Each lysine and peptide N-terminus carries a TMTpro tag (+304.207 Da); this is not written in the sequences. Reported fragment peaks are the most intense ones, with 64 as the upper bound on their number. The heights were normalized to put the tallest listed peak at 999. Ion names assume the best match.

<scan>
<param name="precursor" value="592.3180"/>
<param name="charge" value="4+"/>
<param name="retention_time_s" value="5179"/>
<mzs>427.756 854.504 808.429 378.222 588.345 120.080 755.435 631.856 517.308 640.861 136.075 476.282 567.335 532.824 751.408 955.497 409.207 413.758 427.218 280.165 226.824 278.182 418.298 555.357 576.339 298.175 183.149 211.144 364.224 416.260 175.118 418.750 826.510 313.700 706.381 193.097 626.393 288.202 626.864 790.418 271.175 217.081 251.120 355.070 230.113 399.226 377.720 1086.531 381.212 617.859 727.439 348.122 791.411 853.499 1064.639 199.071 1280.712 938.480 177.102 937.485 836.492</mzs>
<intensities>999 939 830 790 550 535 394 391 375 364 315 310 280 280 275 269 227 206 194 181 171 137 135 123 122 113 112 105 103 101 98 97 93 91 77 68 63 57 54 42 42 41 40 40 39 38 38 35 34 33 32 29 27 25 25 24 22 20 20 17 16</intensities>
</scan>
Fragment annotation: {"427.756": "b5^2", "854.504": "b5", "808.429": "y7", "378.222": "b4^2", "588.345": "y5", "120.080": "immonium F", "755.435": "b4", "631.856": "b9-18^2", "517.308": "y4", "640.861": "b9^2", "136.075": "immonium Y", "476.282": "b6^2", "567.335": "b8-18^2", "532.824": "b7^2", "751.408": "y6", "955.497": "y8", "427.218": "PLSE internal", "280.165": "PLS-18 internal", "278.182": "b2^2", "418.298": "b1", "555.357": "b2", "576.339": "b8^2", "298.175": "PLS internal", "183.149": "PL-28 internal", "211.144": "PL internal", "416.260": "y3", "175.118": "y1", "418.750": "b5-18^2", "826.510": "a5", "313.700": "b3^2", "706.381": "b10^2", "626.393": "b3", "288.202": "y2", "790.418": "y7-18", "271.175": "y2-17", "217.081": "SE internal", "230.113": "TQ internal", "1086.531": "y9", "727.439": "a4", "348.122": "SEM internal", "1064.639": "b7", "199.071": "SE-18 internal", "1280.712": "b9", "938.480": "y8-18+i", "937.485": "y8-18", "836.492": "b5-18"}
Putative peptide: IHAEVPLSEMFGYATQLR 0.99
Modifications: only the fixed ones
Molecular formula: C101[13C]7H169N25[15N]2O30S
Monoisotopic mass: 2365.2425 Da
Error: +0.2 ppm
Cleavages seen: 17 of 17
Order not fixed by the main ion series: none

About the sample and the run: Proteins were cut into peptides with trypsin. These spectra were measured on Orbitrap Fusion Lumos.